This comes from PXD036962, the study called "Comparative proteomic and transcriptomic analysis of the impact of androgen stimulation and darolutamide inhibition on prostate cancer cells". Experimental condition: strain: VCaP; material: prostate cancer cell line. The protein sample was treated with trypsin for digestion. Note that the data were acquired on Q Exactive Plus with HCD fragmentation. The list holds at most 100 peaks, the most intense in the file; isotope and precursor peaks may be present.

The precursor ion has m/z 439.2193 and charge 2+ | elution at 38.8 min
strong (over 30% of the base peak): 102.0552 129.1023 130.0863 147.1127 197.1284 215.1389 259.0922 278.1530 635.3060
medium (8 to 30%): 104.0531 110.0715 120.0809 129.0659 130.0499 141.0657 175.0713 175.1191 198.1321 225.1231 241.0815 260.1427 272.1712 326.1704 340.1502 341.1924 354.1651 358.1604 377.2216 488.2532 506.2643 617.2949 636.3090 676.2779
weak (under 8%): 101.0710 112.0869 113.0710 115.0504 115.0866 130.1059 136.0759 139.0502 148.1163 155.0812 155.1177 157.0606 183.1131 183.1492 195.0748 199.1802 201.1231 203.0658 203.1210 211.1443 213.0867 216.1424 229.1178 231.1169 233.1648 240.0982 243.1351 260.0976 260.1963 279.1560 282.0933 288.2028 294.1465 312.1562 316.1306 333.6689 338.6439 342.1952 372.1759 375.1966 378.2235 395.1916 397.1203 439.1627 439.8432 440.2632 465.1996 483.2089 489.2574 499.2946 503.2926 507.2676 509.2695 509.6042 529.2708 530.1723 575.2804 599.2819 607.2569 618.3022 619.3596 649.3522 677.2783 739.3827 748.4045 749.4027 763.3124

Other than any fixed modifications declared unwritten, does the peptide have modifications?
No, none.

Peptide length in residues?
A total of 7 residues.

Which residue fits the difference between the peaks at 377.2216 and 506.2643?
Difference 129.0427, in line with glutamate (E) (residue mass 129.0426).

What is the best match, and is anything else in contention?
1. ELEEVMK [very strong]

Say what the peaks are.
102.0552: a1 | 104.0531: Imm-M | 129.1023: y1-H2O | 130.0863: y1-NH3 | 130.1059: y1-H2O M+1 | 147.1127: y1 | 148.1163: y1 M+1 | 215.1389: a2 | 216.1424: a2 M+1 | 225.1231: b2-H2O | 243.1351: b2 | 260.1427: y2-H2O | 278.1530: y2 | 279.1560: y2 M+1 | 340.1502: int EEV-H2O | 354.1651: b3-H2O | 358.1604: int EEV | 372.1759: b3 | 377.2216: y3 | 378.2235: y3 M+1 | 483.2089: b4-H2O | 488.2532: y4-H2O | 489.2574: y4-H2O M+1 | 506.2643: y4 | 507.2676: y4 M+1 | 617.2949: y5-H2O | 618.3022: y5-H2O M+1 | 635.3060: y5 | 636.3090: y5 M+1

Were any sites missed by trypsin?
No site was missed.

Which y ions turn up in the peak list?
y1, y2, y3, y4 and y5.

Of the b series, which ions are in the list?
b2 and b3.